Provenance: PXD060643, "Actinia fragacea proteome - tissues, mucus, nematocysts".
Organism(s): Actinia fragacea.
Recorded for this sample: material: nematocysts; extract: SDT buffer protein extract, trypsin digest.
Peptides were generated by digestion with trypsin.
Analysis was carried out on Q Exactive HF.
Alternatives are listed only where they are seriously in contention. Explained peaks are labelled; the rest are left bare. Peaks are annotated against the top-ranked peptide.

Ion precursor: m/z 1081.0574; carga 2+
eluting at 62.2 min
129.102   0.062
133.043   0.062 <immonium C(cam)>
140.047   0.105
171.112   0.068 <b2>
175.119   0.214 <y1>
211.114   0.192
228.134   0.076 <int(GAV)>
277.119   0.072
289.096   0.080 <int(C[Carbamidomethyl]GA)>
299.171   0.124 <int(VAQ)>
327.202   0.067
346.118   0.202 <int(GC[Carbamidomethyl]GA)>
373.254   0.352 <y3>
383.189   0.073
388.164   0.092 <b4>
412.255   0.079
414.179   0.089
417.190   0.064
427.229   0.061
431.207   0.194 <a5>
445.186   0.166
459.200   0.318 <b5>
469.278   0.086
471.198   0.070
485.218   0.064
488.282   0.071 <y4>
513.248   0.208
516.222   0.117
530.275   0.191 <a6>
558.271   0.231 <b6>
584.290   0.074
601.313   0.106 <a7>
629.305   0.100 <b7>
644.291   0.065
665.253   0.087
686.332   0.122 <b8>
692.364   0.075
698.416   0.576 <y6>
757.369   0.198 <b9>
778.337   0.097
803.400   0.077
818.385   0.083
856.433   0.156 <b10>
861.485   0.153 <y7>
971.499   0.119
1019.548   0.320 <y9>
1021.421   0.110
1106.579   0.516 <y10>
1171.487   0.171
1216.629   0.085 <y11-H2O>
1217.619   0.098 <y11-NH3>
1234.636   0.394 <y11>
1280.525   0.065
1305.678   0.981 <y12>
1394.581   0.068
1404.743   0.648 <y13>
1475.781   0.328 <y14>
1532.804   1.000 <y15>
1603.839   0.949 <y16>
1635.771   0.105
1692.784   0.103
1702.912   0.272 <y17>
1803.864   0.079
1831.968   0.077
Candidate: LGC[Carbamidomethyl]GAVAGAVAQSGTYPLDVVR [almost certain, 99%]
Molecular formula: C93H153N27O30S
Calculated monoisotopic mass: 2160.0997 Da
Matched intensity: 75%
Order not shown by the fragments: L1-G2, C3-G4, G14-T15, P17-L18